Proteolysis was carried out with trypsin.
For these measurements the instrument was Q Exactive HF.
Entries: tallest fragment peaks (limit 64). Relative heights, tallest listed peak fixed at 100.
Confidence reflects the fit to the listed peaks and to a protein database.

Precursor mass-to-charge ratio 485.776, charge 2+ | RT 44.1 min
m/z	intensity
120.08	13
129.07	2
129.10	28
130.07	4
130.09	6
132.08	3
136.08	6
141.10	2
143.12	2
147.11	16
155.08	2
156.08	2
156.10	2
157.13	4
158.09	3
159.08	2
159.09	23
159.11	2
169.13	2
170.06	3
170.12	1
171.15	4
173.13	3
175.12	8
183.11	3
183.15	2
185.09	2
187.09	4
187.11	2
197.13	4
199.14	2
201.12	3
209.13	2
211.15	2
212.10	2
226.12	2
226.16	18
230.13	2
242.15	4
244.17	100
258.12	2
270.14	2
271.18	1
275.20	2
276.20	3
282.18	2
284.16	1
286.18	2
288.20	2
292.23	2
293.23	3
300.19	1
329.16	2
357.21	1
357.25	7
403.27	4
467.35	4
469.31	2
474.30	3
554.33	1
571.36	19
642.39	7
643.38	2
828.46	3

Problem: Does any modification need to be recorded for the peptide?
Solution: None to report.

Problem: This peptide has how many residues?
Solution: Number of residues: 9.

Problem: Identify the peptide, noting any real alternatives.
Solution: AAWAPSVIR
Estimated confidence: 0.99
Competing matches: n/a

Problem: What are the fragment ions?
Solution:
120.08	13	n/a
129.07	2	n/a
129.10	28	n/a
130.07	4	n/a
130.09	6	n/a
132.08	3	n/a
136.08	6	n/a
141.10	2	n/a
143.12	2	n/a
147.11	16	n/a
155.08	2	n/a
156.08	2	n/a
156.10	2	n/a
157.13	4	n/a
158.09	3	y_1-NH3
159.08	2	n/a
159.09	23	Imm-W
159.11	2	n/a
169.13	2	n/a
170.06	3	n/a
170.12	1	n/a
171.15	4	n/a
173.13	3	n/a
175.12	8	y_1
183.11	3	n/a
183.15	2	n/a
185.09	2	n/a
187.09	4	n/a
187.11	2	n/a
197.13	4	n/a
199.14	2	n/a
201.12	3	n/a
209.13	2	n/a
211.15	2	n/a
212.10	2	n/a
226.12	2	n/a
226.16	18	n/a
230.13	2	n/a
242.15	4	n/a
244.17	100	n/a
258.12	2	n/a
270.14	2	n/a
271.18	1	y_2-NH3
275.20	2	n/a
276.20	3	n/a
282.18	2	n/a
284.16	1	n/a
286.18	2	y_5++
288.20	2	y_2
292.23	2	n/a
293.23	3	n/a
300.19	1	n/a
329.16	2	b_3
357.21	1	n/a
357.25	7	n/a
403.27	4	n/a
467.35	4	n/a
469.31	2	n/a
474.30	3	y_4
554.33	1	y_5-NH3
571.36	19	y_5
642.39	7	y_6
643.38	2	n/a
828.46	3	n/a

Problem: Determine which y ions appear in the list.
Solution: y1, y2, y4, y5 and y6.

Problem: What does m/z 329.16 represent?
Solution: The ion b_3 accounts for m/z 329.16: the first 3 residues (AAW), charge 1+.

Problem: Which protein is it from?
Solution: Arabinoxylan arabinofuranohydrolase (IFM46972_05964, A0A8H3RVP2, Aspergillus udagawae), residues 114 to 122; it is shared, with other genes numbering 6.

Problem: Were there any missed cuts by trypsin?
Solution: Count: 0.